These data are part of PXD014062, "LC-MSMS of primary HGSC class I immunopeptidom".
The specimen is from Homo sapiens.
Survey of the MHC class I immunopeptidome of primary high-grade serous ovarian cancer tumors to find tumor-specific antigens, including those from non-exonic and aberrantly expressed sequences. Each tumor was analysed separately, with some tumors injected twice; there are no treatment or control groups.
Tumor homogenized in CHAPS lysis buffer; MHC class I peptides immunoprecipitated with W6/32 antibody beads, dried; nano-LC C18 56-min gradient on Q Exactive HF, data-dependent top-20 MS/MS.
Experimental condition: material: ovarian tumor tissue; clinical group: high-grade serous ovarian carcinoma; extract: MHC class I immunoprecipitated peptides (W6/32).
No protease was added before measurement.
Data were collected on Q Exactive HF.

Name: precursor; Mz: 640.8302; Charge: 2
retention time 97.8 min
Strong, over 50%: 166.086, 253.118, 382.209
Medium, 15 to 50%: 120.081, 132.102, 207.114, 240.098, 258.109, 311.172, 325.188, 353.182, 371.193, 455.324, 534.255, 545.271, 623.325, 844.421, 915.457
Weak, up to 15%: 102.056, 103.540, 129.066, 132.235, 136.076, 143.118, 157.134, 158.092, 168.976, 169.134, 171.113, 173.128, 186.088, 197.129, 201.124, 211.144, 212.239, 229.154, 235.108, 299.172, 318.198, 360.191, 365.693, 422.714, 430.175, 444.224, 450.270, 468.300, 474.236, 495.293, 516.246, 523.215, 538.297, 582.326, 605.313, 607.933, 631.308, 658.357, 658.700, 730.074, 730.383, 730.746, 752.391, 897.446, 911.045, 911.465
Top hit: EQIYPVNAISF
ID confidence: high, 99%
Mods: none; Molecular formula: C60H89N13O18; Precursor mass error: +0.8 ppm; Backbone bonds with an ion: 9 of 10; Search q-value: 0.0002; Protein match: Mitotic checkpoint protein BUB3 (BUB3, O43684); Protein positions: 232-242; Neutral mass: 1279.646 Da
Explained peaks:
102.056  a1
120.081  immonium F
136.076  immonium Y
158.092  internal-NA-CO
166.086  y1
169.134  internal-PV-CO
173.128  internal-IS-CO
186.088  internal-NA
197.129  internal-PV
201.124  internal-IS
235.108  y2-H2O
240.098  b2-H2O
253.118  y2
258.109  b2
299.172  internal-NAI
311.172  internal-PVN
353.182  b3-H2O
360.191  internal-YPV
371.193  b3
382.209  internal-PVNA
474.236  internal-YPVN
495.293  internal-PVNAI
516.246  b4-H2O
534.255  b4
582.326  internal-PVNAIS
631.308  b5
730.383  b6
844.421  b7
897.446  b8-H2O
915.457  b8